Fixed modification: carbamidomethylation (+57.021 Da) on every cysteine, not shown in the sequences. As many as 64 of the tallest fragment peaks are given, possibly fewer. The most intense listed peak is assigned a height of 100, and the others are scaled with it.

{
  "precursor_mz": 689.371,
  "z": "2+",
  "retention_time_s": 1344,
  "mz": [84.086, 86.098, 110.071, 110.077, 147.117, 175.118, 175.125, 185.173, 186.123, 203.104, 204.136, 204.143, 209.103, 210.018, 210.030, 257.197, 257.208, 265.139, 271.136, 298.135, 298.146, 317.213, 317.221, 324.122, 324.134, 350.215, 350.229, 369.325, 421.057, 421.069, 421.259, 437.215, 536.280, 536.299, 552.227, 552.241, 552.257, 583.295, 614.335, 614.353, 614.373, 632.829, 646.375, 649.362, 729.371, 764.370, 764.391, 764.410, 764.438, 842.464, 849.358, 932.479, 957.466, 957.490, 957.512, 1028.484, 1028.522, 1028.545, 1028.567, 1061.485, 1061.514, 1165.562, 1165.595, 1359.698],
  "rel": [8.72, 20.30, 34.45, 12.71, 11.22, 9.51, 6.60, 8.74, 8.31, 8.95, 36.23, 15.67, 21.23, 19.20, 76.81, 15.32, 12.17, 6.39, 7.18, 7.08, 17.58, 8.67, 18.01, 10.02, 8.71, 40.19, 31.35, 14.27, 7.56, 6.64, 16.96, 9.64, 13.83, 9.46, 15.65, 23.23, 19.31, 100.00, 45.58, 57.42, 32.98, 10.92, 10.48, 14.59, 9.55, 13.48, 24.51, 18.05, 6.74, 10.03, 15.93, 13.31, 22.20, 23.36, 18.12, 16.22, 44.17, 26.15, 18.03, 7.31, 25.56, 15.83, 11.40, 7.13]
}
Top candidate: IVHADIDPAEIGK
Probability correct: 0.99
Modifications: none
Calculated mass: 1376.7300 Da
Share of listed intensity explained: 46%
Cleavages seen: 10 of 12
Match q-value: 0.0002
Measured neutral mass: 1376.727 Da
Peak labels: 204.136 [y2], 317.221 [y3], 614.353 [y6], 729.371 [y7], 842.464 [y8], 957.490 [y9], 1028.522 [y10], 1165.595 [y11], 583.295 [y11²⁺], 632.829 [y12²⁺], 350.215 [b3], 421.259 [b4], 536.280 [b5], 649.362 [b6], 764.391 [b7], 932.479 [b9], 1061.514 [b10], 186.123 [y2-H2O], 209.103 [int. HA], 437.215 [int. HADI], 86.098 [Imm-L/I], 110.071 [Imm-H]

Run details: The sample derives from Streptomyces globisporus. Conditions of this sample: material: mycelium; setting: rhizosphere isolate of wild medicinal plants; medium: ISP-4 broth; time: 3 days growth; extract: intracellular proteins, tryptic digest. Peptides were produced with trypsin as the protease. The peptides were measured on TripleTOF 5600.